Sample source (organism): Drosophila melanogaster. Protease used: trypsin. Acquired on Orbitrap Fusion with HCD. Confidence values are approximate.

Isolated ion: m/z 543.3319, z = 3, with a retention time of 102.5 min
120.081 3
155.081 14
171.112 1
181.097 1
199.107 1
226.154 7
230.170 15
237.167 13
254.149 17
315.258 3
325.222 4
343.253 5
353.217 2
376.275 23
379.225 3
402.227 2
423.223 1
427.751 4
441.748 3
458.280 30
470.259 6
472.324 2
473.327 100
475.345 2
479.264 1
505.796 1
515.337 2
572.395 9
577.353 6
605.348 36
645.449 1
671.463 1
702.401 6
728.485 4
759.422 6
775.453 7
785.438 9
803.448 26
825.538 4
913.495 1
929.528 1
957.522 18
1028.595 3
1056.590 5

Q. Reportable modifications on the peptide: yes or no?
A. Yes, this peptide has a TMT 6/10/11-plex tag on the N-terminus and a TMT 6/10/11-plex tag on K11.

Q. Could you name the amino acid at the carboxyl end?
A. K = lysine.

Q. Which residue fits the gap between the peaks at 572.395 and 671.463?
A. Spacing 99.068 -> valine (V), residue mass 99.068.

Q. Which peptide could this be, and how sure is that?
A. [TMT6plex]-IDFPTPGVVPK[TMT6plex], 0.99

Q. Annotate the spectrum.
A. 473.33 -> y2 | 605.35 -> b3 | 458.28 -> b2 | 803.45 -> b5 | 376.28 -> y1 | 957.52 -> b7 | 254.15 -> int. PGV | 230.17 -> tag ion | 155.08 -> int. PG | 237.17 -> y2++ | 572.40 -> y3 | 785.44 -> b5-H2O | 775.45 -> a5 | 702.40 -> b4 | 577.35 -> a3 | 1056.59 -> b8 | 343.25 -> b1 | 825.54 -> y6 | 728.49 -> y5 | 1028.60 -> a8 | 315.26 -> a1 | 120.08 -> immonium F | 353.22 -> int. PGVV | 929.53 -> a7 | 671.46 -> y4 | 199.11 -> int. PT | 171.11 -> int. PT-CO | 181.10 -> int. PT-H2O

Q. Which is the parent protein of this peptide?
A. CG9649 protein (CG9649, A4V9W2), residues 100 to 110 (not unique: other genes encoding it, 1).

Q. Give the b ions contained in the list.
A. b1, b2, b3, b4, b5, b7 and b8.